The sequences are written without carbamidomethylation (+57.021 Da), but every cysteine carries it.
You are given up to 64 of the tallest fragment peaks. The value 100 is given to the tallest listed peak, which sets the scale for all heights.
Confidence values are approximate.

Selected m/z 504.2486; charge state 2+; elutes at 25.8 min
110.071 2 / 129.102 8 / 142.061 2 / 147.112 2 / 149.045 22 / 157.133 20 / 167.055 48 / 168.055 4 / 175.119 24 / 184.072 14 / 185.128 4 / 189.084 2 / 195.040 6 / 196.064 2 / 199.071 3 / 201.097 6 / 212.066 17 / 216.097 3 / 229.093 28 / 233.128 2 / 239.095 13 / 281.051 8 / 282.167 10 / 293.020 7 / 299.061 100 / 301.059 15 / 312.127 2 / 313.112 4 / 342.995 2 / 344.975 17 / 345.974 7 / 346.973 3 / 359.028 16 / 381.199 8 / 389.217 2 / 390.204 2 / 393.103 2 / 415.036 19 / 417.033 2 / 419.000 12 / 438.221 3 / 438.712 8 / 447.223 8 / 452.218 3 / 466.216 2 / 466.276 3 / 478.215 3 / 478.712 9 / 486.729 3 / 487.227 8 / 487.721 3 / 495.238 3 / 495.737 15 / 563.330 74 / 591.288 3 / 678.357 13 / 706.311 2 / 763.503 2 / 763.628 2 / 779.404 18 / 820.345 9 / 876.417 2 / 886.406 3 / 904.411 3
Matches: {"NNTDPYKR": "99%"}
Molecular formula: C42H66N14O15
Precursor error: -0.6 ppm
Bonds covered: 6 of 7
Protein's organism: Mus musculus
Observed mass: 1006.483 Da
Labelled peaks: 175.119 is y1; 466.276 is y3; 563.330 is y4; 282.167 is y4 2+; 678.357 is y5; 779.404 is y6; 390.204 is y6 2+; 447.223 is y7 2+; 229.093 is b2; 381.199 is y6-H2O 2+; 876.417 is y7-NH3; 438.221 is y7-H2O 2+; 438.712 is y7-NH3 2+; 212.066 is b2-NH3; 312.127 is b3-H2O; 313.112 is b3-NH3; 201.097 is a2; 495.238 is precursor-H2O 2+; 495.737 is precursor-NH3 2+; 389.217 is int PYK

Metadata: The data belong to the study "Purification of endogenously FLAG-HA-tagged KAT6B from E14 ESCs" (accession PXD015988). Sample organism: Mus musculus. Sample details: strain: E14 embryonic stem cells; material: nuclear extract; genotype: endogenous N-terminal FLAG-HA-tagged Kat6b; treatment: FLAG affinity purification, bait KAT6B; extract: anti-FLAG pull-down eluate, in-gel trypsin digest. The protein sample was treated with trypsin for digestion. Instrument used: Orbitrap Fusion Lumos. Fragmentation used: HCD.